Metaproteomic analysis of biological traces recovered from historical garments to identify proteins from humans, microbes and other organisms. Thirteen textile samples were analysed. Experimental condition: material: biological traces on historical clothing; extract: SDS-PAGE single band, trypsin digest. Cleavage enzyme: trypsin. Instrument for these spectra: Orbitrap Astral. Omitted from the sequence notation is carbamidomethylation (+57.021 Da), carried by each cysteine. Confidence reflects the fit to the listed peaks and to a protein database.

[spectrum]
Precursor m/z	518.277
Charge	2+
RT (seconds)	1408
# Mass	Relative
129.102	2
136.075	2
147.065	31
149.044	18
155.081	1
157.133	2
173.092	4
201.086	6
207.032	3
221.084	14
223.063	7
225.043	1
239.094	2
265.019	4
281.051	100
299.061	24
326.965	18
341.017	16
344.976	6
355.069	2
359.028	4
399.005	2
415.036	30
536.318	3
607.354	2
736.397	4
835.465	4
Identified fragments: 536.318 = y4; 607.354 = y5; 736.397 = y6; 835.465 = y7; 201.086 = b2; 173.092 = a2
Rank 1: AEVEAFLTR
How sure: strong
Mods: none | Matched intensity: 7% | Cleavages seen: 4 of 8 | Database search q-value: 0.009